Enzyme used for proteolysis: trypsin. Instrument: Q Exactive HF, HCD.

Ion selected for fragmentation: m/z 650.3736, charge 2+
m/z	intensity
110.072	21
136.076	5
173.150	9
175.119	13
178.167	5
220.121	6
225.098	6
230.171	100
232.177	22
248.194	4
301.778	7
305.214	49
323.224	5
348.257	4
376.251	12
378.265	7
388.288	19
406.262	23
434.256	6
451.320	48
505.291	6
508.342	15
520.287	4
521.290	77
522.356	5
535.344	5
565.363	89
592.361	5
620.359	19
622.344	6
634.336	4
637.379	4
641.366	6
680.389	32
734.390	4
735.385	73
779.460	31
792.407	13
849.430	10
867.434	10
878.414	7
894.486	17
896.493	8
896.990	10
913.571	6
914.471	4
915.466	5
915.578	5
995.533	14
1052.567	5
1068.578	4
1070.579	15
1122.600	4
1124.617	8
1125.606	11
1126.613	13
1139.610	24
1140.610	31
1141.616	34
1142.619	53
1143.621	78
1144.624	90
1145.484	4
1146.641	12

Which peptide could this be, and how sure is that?
(tmtpro)-TDVDGGK(tmtpro), firm, 99%

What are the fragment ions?
y3 (565.363) | b2 (521.290) | b4 (735.385) | intact tag (305.214) | y1 (451.320) | y4 (680.389) | y5 (779.460) | b1 (406.262) | b3 (620.359) | y6 (894.486) | y2 (508.342) | b5 (792.407) | b6 (849.430) | a1 (378.265) | parent-H2O++ (641.366) | a3 (592.361)

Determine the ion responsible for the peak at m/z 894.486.
That peak, m/z 894.486, is y6: the last 6 residues (DVDGGK), charge 1+.

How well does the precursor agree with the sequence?
Referenced to the computed m/z of 650.3736, the error is -0.1 ppm.

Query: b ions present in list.
b1, b2, b3, b4, b5 and b6.

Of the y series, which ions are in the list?
y1, y2, y3, y4, y5 and y6.